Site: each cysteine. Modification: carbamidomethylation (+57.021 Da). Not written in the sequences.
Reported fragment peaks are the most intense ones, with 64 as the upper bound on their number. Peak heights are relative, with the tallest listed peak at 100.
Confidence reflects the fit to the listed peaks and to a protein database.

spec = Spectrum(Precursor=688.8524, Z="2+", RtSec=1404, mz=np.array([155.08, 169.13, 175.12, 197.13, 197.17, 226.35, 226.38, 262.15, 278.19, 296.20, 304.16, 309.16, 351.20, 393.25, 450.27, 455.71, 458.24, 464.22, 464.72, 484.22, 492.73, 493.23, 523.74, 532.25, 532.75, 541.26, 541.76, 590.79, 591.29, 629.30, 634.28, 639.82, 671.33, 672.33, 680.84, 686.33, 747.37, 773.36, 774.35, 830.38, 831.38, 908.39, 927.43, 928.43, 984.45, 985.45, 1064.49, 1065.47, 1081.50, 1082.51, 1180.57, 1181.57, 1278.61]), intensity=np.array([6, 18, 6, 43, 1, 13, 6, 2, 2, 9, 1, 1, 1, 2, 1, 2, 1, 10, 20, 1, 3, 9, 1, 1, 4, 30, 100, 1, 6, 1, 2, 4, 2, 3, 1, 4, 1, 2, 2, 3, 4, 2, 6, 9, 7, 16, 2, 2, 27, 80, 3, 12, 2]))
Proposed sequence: VPVPGPGSGGNGPER
Estimated confidence: 0.99
Modified residues: none
Formula: C58H93N19O20
Calculated monoisotopic mass: 1375.6844 Da
Error: +4.2 ppm
Matched intensity: 38%
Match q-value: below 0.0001
Protein: Protein FAM83H (FAM83H, Q6ZRV2)
Protein positions: 640-654
Assigned peaks:
197.13 → b2
541.26 → y12++
1081.50 → y12
169.13 → a2
464.22 → y10++
296.20 → b3
984.45 → y11
175.12 → y1
927.43 → y10
686.33 → y7
830.38 → y9
492.73 → y11++
1180.57 → y13
773.36 → y8
278.19 → b3-H2O
1064.49 → y12-NH3
393.25 → b4
458.24 → y4
304.16 → y2
309.16 → int PGPG
351.20 → int PVPG
629.30 → y6
590.79 → y13++
450.27 → b5
532.25 → y12-H2O++

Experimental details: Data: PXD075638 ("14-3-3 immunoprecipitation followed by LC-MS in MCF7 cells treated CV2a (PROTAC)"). Sample organism: Homo sapiens. The sample: strain: MCF7; material: cells; extract: pan-14-3-3 immunoprecipitation. Digestion was done with trypsin. Run on Orbitrap Exploris 480, fragmented with HCD.